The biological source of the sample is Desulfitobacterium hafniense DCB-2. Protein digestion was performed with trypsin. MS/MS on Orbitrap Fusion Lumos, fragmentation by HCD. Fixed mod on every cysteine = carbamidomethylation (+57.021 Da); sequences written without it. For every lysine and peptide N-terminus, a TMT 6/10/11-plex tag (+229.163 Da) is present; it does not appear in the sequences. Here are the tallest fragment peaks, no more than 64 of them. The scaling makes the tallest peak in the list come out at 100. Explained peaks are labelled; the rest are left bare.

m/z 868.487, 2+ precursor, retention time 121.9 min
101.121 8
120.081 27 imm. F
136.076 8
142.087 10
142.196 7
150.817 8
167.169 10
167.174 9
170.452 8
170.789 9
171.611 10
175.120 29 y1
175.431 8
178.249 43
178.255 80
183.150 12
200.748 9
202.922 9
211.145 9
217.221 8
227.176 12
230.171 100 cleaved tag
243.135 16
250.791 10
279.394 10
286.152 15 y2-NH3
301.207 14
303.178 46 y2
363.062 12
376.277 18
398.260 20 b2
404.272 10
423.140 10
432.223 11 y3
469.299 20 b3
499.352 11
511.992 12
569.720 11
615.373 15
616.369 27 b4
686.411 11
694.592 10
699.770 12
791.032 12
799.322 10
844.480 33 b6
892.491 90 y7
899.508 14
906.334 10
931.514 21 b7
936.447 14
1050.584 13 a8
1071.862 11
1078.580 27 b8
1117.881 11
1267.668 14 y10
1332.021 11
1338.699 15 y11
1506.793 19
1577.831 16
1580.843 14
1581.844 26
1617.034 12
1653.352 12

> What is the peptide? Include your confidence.
#1 PAAFLDSFLIEQR: 0.99

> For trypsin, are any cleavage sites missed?
Missed cleavages: none.

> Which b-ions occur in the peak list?
b2, b3, b4, b6, b7 and b8.

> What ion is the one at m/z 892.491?
The ion y7 accounts for m/z 892.491: the last 7 residues (SFLIEQR), charge 1+.